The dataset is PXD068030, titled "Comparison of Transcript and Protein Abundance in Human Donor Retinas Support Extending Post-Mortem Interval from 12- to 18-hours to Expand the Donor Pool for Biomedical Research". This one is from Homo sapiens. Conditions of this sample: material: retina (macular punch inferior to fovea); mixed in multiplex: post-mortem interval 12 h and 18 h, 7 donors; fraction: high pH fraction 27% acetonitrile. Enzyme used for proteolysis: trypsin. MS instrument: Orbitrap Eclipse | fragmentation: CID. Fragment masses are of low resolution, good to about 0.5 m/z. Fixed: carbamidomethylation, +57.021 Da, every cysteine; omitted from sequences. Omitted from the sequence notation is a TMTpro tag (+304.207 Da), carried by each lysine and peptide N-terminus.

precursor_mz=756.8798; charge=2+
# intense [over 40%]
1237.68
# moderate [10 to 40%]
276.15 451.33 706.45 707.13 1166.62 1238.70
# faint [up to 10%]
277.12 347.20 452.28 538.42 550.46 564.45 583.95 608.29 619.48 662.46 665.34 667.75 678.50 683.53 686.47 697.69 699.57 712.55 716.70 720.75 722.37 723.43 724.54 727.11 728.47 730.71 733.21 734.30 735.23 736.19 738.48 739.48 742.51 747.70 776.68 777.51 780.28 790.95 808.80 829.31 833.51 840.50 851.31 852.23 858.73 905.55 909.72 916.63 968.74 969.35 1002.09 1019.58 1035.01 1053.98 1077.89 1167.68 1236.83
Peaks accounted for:
- y2+, 276.15
- y3+, 347.20
- y6+, 608.29
- y8+, 851.31
- b3+, 662.46
- b4+, 777.51
- b5+, 905.55
- b7+, 1019.58
- b8+, 1166.62
- b9+, 1237.68
- b8+ iso1, 1167.68
- b9+ iso1, 1238.70
First choice: MLLDQGGFAPC
Match probability: 0.99
Alternative assignments: none close
PTMs: only the fixed ones
Theoretical neutral mass: 1511.7437 Da
Precursor error: +0.9 ppm
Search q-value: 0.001
Protein: Mitochondrial inner membrane protein Mpv17 (MPV17, P39210)
Location: 89-99
Organism: Homo sapiens
Stretches of unproven order: M1-L3, P10-C11